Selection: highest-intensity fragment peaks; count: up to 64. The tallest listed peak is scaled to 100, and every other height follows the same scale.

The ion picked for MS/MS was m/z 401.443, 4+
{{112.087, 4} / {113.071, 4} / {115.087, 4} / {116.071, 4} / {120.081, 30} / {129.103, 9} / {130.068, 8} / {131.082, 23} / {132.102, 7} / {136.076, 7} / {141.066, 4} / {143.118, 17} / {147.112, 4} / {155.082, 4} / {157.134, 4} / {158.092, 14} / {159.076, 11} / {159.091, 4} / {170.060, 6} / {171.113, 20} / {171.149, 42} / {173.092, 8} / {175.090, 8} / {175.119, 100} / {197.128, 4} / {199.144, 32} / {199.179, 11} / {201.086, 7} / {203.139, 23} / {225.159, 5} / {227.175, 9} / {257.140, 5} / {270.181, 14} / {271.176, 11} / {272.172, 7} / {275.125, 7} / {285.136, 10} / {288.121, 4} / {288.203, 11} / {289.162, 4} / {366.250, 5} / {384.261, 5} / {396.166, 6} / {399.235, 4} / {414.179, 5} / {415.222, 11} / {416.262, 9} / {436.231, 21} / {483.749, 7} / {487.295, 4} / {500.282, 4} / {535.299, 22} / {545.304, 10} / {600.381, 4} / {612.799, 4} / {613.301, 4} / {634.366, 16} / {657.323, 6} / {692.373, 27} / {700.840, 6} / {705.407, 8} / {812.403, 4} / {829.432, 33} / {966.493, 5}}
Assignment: MASAEFHHFEQLR, probability 85%; MASAEFHHFEQIR, probability 15%
PTMs: none
Chemical formula: C71H103N21O20S
Matched intensity: 54%
Cleavages seen: 9 of 12
What each peak is for the leading candidate: 175.119 (y1), 829.432 (y6), 120.081 (imm(F)), 692.373 (y5), 131.082 (int. AS-CO), 158.092 (y1-NH3), 159.076 (int. AS), 288.203 (y2), 415.222 (y6++), 271.176 (y2-NH3), 545.304 (y4), 285.136 (int. FH), 416.262 (y3), 175.090 (a2), 173.092 (int. AE-CO), 201.086 (int. AE), 483.749 (y7++), 275.125 (int. HH), 700.840 (y11++), 396.166 (int. EFH-H2O), 657.323 (y10++), 966.493 (y7), 257.140 (int. FH-CO), 414.179 (int. EFH), 812.403 (y6-NH3), 613.301 (y9-H2O++ isotope), 612.799 (y9-H2O++), 399.235 (y3-NH3), 288.121 (int. SAE), 141.066 (int. AS-H2O), 112.087 (imm(R-NH3))

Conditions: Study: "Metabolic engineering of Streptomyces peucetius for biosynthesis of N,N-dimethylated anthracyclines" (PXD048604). The sample was prepared from Streptomyces peucetius subsp. caesius. The digesting enzyme was trypsin. Instrument and fragmentation method: Q Exactive HF, HCD.